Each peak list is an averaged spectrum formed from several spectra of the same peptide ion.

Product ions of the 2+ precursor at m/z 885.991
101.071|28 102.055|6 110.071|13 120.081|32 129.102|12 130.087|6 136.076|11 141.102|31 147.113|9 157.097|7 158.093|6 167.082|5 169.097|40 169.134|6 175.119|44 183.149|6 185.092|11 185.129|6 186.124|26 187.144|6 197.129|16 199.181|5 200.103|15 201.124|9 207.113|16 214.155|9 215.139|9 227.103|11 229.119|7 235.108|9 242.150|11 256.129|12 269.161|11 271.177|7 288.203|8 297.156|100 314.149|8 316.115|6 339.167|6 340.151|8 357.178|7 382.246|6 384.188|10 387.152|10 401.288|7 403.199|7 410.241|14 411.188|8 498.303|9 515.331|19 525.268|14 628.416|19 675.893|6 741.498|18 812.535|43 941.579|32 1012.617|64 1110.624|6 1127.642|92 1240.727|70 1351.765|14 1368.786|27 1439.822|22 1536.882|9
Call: FSPAQLDAEALINLLR
Certainty: 99%
Other contenders: n/a
Monoisotopic mass: 1769.9676 Da
Cleavages seen: 14 of 15
Protein match: Sulfite reductase [NADPH] flavoprotein alpha-component (cysJ, P38038)
Species: Escherichia coli
Residues whose order the peaks leave open: F1-S2
Peaks accounted for: 175.119 y1; 288.203 y2; 401.288 y3; 515.331 y4; 628.416 y5; 741.498 y6; 812.535 y7; 941.579 y8; 1012.617 y9; 1127.642 y10; 1240.727 y11; 1368.786 y12; 1439.822 y13; 1536.882 y14; 235.108 b2; 403.199 b4; 158.093 y1-NH3; 271.177 y2-NH3; 498.303 y4-NH3; 1110.624 y10-NH3; 1351.765 y12-NH3; 675.893 y12-H2O(2+); 314.149 b3-H2O; 207.113 a2; 141.102 int(PA-CO); 157.097 int(SP-CO); 167.082 int(SP-H2O); 169.097 int(PA); 185.092 int(SP); 185.129 int(AL); 200.103 int(AQ); 201.124 int(LD-CO); 214.155 int(QL-CO); 229.119 int(LD); 242.150 int(QL); 256.129 int(SPA); 297.156 int(PAQ); 316.115 int(DAE); 357.178 int(QLD); 384.188 int(SPAQ); 387.152 int(DAEA); 410.241 int(PAQL); 525.268 int(PAQLD); 101.071 Imm-Q; 102.055 Imm-E; 120.081 Imm-F

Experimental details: The material is from Escherichia coli. Precursors were fragmented using HCD.